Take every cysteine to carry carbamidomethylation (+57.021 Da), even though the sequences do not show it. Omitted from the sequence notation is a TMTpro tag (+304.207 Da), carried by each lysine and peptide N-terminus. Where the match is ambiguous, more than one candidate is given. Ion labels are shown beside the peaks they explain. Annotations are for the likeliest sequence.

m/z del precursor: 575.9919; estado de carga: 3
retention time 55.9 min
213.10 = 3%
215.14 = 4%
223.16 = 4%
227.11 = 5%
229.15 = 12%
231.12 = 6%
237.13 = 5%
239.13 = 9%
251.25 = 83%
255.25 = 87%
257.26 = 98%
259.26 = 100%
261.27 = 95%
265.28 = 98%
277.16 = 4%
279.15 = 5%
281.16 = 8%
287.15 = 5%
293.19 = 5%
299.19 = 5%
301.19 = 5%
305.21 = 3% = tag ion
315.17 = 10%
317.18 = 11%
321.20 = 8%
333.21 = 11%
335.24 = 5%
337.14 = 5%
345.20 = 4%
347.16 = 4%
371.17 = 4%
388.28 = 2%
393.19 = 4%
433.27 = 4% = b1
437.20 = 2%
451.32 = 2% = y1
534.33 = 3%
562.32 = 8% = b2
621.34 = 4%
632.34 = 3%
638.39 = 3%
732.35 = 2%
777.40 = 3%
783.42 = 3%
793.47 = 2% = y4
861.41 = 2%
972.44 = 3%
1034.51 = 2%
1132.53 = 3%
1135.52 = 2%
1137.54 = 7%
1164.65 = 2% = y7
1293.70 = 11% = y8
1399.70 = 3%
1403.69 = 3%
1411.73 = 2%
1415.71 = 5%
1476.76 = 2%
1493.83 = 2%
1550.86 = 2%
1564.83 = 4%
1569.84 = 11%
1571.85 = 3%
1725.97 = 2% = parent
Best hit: QELEEEGRK
Estimated confidence: 0.90
PTMs: only the fixed ones
Molecular formula: C61[13C]14H126N16[15N]4O25
Monoisotopic mass: 1724.9554 Da
Share of listed intensity explained: 4%
Backbone bonds with an ion: 4 of 8
Source protein: Cytosolic acyl coenzyme A thioester hydrolase (Acot7, A0A8C2LKR1)
Location: 184-192
Taxon: Cricetulus griseus
Measured neutral mass: 1724.954 Da
Stretches of unproven order: L3-E5, E6-R8

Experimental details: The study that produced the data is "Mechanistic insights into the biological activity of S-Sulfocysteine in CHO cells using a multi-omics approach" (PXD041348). Origin (species): Cricetulus griseus. Recorded for this sample: run type: fraction series; strain: CHO-K1 GS; material: cells; extract: tryptic peptides, high pH reversed-phase fraction; fraction: fraction 1. Digestion protease: trypsin. MS instrument: timsTOF Pro.